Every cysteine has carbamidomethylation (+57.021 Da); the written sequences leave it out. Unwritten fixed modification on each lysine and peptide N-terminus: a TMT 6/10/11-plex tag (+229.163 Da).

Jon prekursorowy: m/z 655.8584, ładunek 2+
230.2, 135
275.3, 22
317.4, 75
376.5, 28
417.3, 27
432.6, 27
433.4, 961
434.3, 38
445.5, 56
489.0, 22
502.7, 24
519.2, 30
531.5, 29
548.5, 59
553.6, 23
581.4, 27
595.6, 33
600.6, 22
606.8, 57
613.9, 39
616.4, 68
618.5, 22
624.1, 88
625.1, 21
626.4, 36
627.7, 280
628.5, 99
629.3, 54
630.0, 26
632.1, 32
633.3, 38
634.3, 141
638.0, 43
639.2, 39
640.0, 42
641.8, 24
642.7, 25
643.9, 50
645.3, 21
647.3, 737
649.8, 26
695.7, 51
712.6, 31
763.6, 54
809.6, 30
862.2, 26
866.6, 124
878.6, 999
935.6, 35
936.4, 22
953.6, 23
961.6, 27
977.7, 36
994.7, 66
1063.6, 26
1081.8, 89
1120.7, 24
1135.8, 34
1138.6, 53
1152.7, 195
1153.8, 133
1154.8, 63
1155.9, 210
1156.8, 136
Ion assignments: 878.6 (b6), 433.4 (y2), 647.3 (parent-H2O^2+), 866.6 (y6), 317.4 (b1), 616.4 (b4), 994.7 (y7), 548.5 (y3), 445.5 (b2), 763.6 (b5), 434.3 (y2 iso1), 977.7 (y7-NH3), 935.6 (b7), 809.6 (y5), 531.5 (y3-NH3), 376.5 (y1), 936.4 (b7 iso1)
Likeliest peptide: SQGNFDGK
Chance of being right: 99%
PTMs: only the fixed ones | Elemental formula: C51[13C]8H93N13[15N]2O18 | Monoisotopic mass: 1309.7032 Da | Intensity explained: 56% | Cleavages seen: 7 of 7 | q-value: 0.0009 | Peptide ends: one end was not made by the enzyme

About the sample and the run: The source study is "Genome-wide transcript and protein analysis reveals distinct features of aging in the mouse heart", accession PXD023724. Sample: Mus musculus. Experimental condition: strain: Diversity Outbred; material: heart; mixed in run: 10 mice of ages 6, 12 and 18 months, both sexes. Protease for the digest: trypsin. Fragmentation by CID; spectra measured on Orbitrap Fusion. Expect fragment mass errors of up to 0.5 m/z.